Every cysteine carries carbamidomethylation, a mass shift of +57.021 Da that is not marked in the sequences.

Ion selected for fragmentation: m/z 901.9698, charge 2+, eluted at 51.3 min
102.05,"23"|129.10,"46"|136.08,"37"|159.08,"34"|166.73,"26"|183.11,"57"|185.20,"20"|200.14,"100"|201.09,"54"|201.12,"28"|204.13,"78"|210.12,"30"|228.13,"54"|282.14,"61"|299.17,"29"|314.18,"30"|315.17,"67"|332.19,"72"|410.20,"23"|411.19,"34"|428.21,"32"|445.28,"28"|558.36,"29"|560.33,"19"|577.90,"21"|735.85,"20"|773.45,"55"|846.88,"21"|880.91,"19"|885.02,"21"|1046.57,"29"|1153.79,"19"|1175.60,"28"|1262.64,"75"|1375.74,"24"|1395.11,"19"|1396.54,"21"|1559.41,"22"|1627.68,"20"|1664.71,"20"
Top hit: QVAELSECIGSALIQKG (0.99)
PTMs: only the fixed ones
Chemical formula: C76H131N21O27S
Calculated mass: 1801.9244 Da
Error: +0.4 ppm
Explained intensity: 73%
Neutral mass: 1801.925 Da
Residues the ladder does not order: Q1-V2, C8-I9, G10-A12, K16-G17
Ions assigned:
  204.13 y2
  332.19 y3
  445.28 y4
  558.36 y5
  773.45 y8
  1046.57 y10
  1175.60 y11
  1262.64 y12
  228.13 b2
  299.17 b3
  428.21 b4
  314.18 y3-H2O
  315.17 y3-NH3
  210.12 b2-H2O
  282.14 b3-NH3
  410.20 b4-H2O
  411.19 b4-NH3
  200.14 a2
  159.08 int. SA
  183.11 int. LS-H2O
  201.09 int. AE
  201.12 int. LS
  102.05 imm. E

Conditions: Species of origin: Homo sapiens. Sample details: clinical group: histologically normal; time: adult; material: liver; extract: SDS-PAGE gel protein fractionation; method: gel fractionation, LTQ Orbitrap Velos; fraction: 20. Precursor fragmentation: HCD.